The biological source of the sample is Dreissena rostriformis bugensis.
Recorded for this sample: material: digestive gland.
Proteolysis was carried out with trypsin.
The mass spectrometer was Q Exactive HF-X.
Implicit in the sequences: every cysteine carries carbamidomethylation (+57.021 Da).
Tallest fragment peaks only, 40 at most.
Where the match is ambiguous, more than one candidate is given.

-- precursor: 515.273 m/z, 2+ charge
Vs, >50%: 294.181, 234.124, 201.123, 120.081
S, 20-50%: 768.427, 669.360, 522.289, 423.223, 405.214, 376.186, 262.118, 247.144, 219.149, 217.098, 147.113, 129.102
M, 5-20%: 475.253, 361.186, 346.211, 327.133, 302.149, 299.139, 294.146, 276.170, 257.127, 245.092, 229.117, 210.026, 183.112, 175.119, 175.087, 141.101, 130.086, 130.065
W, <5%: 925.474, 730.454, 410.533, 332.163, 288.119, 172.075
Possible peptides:
1. NFVFVEFK: 99%
Mods: none
Calculated mass: 1028.5331 Da
Bond coverage: 6 of 7
From protein: RRM domain-containing protein (DPMN_181670, A0A9D4DFQ5)
Protein positions: 156-163
Measured neutral mass: 1028.531 Da
Residues whose order the peaks leave open: N1-F2
Labelled peaks: imm. F at 120.081, y1-H2O at 129.102, y1-NH3 at 130.086, y1 at 147.113, internal VE-CO at 201.123, internal FV-CO at 219.149, internal VE at 229.117, a2 at 234.124, b2-NH3 at 245.092, internal FV at 247.144, b2 at 262.118, y2-H2O at 276.170, y2 at 294.181, internal VFV at 346.211, b3 at 361.186, internal FVE at 376.186, y3-H2O at 405.214, y3 at 423.223, internal VFVE at 475.253, y4 at 522.289, y5 at 669.360, y6 at 768.427